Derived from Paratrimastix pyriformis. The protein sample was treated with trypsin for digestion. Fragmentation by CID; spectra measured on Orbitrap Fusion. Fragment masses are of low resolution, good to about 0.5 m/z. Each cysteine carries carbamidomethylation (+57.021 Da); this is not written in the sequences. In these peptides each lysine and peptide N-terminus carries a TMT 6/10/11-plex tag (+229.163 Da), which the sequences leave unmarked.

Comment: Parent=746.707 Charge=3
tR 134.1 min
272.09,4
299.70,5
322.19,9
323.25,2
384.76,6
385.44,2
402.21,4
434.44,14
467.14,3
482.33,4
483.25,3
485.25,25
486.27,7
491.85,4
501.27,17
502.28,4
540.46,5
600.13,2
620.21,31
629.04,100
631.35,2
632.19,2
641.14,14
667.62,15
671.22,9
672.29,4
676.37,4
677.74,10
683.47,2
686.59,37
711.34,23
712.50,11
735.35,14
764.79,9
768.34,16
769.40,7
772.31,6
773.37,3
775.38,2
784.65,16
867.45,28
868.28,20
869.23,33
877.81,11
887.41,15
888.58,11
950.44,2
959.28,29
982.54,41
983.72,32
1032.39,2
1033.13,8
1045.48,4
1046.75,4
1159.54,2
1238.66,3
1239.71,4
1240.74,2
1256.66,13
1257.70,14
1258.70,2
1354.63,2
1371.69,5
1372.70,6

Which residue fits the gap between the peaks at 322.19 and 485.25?
The separation is 163.06, consistent with tyrosine (Y) at residue mass 163.06.

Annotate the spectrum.
- 322.19: y2
- 402.21: b2
- 434.44: b7++
- 467.14: y3-H2O
- 485.25: y3
- 486.27: y3 13C
- 501.27: b3
- 502.28: b3 13C
- 540.46: b9++
- 629.04: y10++
- 641.14: b11++
- 667.62: b12-H2O++
- 671.22: y4
- 672.29: y4 13C
- 676.37: b12++
- 677.74: y11-NH3++ or y11-H2O++
- 686.59: y11++
- 711.34: b5
- 712.50: b5 13C
- 764.79: y13++
- 768.34: b6
- 769.40: b6 13C
- 772.31: y5
- 773.37: y5 13C
- 775.38: b14-H2O++
- 784.65: b14++
- 867.45: b7
- 869.23: y15++
- 877.81: b15++
- 887.41: y6
- 959.28: b16++
- 982.54: b8
- 983.72: b8 13C
- 1032.39: b17++
- 1045.48: y8
- 1159.54: y9
- 1256.66: y10
- 1371.69: y11

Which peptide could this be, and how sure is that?
GDVPIGVDPNSADTWYFR (0.99)

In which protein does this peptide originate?
4-alpha-glucanotransferase (PAPYR_1866, A0ABQ8UTR8), residues 554 to 571.

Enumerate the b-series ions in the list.
b2, b3, b5, b6, b7, b8, b9, b11, b12, b14, b15, b16 and b17.